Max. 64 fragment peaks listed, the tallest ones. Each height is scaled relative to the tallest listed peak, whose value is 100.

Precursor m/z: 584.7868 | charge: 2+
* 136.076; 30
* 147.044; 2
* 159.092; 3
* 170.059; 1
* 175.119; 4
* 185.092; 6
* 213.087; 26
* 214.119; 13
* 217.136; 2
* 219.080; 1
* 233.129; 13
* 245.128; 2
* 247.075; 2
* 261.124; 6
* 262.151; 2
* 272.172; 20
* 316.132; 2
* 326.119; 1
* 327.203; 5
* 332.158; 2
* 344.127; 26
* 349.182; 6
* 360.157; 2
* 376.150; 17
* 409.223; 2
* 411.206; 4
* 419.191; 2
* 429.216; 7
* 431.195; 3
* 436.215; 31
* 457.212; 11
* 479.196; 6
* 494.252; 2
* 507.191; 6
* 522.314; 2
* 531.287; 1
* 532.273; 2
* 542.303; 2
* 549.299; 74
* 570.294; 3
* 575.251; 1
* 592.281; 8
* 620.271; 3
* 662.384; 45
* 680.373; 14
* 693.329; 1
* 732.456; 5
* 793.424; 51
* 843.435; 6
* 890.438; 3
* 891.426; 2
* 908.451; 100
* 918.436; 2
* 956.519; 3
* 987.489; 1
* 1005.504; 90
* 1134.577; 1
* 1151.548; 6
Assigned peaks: y1 +R at 175.119, y2 +S at 262.151, y3 +S at 349.182, y4 +S at 436.215, y5 +L at 549.299, y6 +I at 662.384, y7 +M at 793.424, y8 +D at 908.451, y9 +P at 1005.504, b2 +YP at 261.124, b3 +D at 376.150, b4 +M at 507.191, b5 +I at 620.271, y3-NH3 at 332.158, y4-NH3 at 419.191, y5-H2O at 531.287, y5-NH3 at 532.273, y8-H2O at 890.438, y8-NH3 at 891.426, y9-H2O at 987.489, y9-H2O 2+ at 494.252, a2 at 233.129, a4 at 479.196, a5 at 592.281, PD-CO internal at 185.092, PD internal at 213.087, DM-CO internal at 219.080, DM internal at 247.075, PDM internal at 344.127, DMI internal at 360.157, PDMI internal at 457.212, PDMIL internal at 570.294, Y immonium at 136.076
Candidate: YPDMILSSSR
Reliability: confident
Mods: none | Formula: C50H81N13O17S | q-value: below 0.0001 | Organism: Spodoptera frugiperda | Neutral mass: 1167.559 Da | Stretches of unproven order: none

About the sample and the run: The study's record names Spodoptera frugiperda and Trichoplusia ni. Experimental condition: strain: High Five; material: cells; extract: tryptic peptides, high pH reversed-phase prefractionated; method: MaxQuant Andromeda peak list, HCD FTMS. Protease for the digest: trypsin. Charge deconvolution was applied to those fragments whose charge was readable.